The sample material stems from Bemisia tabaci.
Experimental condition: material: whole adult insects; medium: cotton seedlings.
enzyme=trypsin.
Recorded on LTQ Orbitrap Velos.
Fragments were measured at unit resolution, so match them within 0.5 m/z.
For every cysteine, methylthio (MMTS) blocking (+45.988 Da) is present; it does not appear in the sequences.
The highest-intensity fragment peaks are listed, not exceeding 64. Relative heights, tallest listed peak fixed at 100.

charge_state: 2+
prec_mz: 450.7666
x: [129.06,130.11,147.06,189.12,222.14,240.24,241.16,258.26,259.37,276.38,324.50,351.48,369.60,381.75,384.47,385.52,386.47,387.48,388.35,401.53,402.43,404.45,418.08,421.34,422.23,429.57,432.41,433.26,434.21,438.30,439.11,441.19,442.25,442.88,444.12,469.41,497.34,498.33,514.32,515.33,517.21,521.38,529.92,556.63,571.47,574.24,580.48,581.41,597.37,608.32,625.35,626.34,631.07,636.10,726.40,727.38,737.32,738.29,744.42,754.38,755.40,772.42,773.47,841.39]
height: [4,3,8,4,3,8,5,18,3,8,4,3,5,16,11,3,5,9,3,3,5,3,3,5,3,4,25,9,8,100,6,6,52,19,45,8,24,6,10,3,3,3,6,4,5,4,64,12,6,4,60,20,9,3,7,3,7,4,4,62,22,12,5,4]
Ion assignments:
147.06,y(1)
517.21,y(4)
744.42,y(6)
497.34,b(4)
625.35,b(5)
754.38,b(6)
608.32,b(5)-NH3
737.32,b(6)-NH3
597.37,a(5)
498.33,b(4) iso1
626.34,b(5) iso1
738.29,b(6)-NH3 iso1
755.40,b(6) iso1
Suggested sequence: RINLQEK, probability 0.99
Mods: none | Formula: C38H69N13O12 | Monoisotopic mass: 899.5189 Da | Error: -0.2 ppm | Explained intensity: 29% | Bonds covered: 5 of 6 | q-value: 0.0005 | Protein match: EF-hand domain-containing protein (BEMITA_LOCUS4677, A0A9P0F188) | Protein positions: 14-20 | Protein's organism: Bemisia tabaci | Measured neutral mass: 899.519 Da | Order not fixed by the main ion series: I2-N3